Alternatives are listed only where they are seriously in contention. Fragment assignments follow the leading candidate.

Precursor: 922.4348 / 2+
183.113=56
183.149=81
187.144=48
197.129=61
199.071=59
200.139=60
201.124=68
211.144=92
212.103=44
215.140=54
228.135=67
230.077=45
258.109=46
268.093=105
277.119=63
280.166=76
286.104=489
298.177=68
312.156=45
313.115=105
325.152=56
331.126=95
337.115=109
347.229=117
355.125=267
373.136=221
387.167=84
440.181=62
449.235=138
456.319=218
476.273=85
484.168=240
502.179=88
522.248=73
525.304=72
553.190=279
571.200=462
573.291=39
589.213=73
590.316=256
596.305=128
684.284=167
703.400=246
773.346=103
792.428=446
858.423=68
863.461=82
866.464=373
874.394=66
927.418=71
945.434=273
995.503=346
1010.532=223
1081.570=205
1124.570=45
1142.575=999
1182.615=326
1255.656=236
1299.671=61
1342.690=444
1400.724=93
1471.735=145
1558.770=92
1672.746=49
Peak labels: 347.229 (y3), 476.273 (y4), 590.316 (y5), 703.400 (y6), 866.464 (y7), 995.503 (y8), 1142.575 (y9), 1255.656 (y10), 1342.690 (y11), 1471.735 (y12), 1558.770 (y13), 286.104 (b2), 373.136 (b3), 502.179 (b4), 589.213 (b5), 573.291 (y5-17), 1124.570 (y9-18), 268.093 (b2-18), 355.125 (b3-18), 484.168 (b4-18), 571.200 (b5-18), 684.284 (b6-18), 258.109 (a2), 183.113 (int. SI-18), 200.139 (int. LN-28), 201.124 (int. SI), 228.135 (int. LN), 277.119 (int. FE), 313.115 (int. NES-18), 331.126 (int. NES), 440.181 (int. FEY)
ID: [Formyl]-EQSESIFEYLNESIK
Probability: 90%
Mass error: +1.5 ppm | Matched intensity: 61% | Cleavages seen: 11 of 14 | Protein match: ARF guanine-nucleotide exchange factor 2 (GEA2, P39993) | Species: Saccharomyces cerevisiae | Residues the ladder does not order: E1-Q2, S13-K15

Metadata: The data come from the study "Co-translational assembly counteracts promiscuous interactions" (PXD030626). The sample was obtained from Saccharomyces cerevisiae. Sample details: material: affinity pull-down eluate. Digest: trypsin. These spectra were measured on Orbitrap Fusion Lumos. Fragment m/z values are singly charged equivalents where a charge could be assigned, and as recorded otherwise.